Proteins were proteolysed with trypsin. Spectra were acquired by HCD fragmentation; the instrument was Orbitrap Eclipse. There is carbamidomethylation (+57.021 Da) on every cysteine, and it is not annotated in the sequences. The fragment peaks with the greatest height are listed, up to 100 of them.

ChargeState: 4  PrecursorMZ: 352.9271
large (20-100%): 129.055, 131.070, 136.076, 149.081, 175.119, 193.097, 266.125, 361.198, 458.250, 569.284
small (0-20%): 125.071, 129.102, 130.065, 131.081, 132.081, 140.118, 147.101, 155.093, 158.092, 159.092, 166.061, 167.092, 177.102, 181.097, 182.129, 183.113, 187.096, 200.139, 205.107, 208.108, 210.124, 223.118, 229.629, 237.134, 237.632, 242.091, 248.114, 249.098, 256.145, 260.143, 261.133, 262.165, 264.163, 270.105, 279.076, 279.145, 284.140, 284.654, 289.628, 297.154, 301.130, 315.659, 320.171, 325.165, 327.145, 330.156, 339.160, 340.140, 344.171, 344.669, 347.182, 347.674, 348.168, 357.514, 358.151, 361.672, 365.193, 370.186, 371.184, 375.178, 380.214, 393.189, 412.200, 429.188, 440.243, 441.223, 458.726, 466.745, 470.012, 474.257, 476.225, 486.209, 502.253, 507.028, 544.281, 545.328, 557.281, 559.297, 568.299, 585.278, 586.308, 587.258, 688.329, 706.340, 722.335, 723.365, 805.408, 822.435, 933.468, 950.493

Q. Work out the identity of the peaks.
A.
175.12	y1 +R
361.20	y2 +W
458.25	y3 +P
229.63	y3++
586.31	y4 +Q
723.37	y5 +H
822.44	y6 +V
950.49	y7 +Q
544.28	y8++ +H
587.26	b5
412.20	b7++ +VH
476.23	b8++ +Q
158.09	y1-NH3
344.17	y2-NH3
440.24	y3-H2O
441.22	y3-NH3
568.30	y4-H2O
569.28	y4-NH3
706.34	y5-NH3
805.41	y6-NH3
933.47	y7-NH3
131.08	a2
358.15	GYH internal
365.19	HQV internal
429.19	YHQ internal
486.21	GYHQ internal
502.25	HQVH internal
136.08	imm Y
159.09	imm W

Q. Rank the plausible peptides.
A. TGYHQVHQPWR
Posterior probability: 99%

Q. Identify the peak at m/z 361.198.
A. It is y2 at m/z 361.198: the last 2 residues (WR), charge 1+.

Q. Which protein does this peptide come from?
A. Vitellogenin-2 (Yp2, P02844), residues 421 to 431; it is shared, with other genes numbering 1.

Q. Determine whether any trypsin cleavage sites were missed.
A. No, none.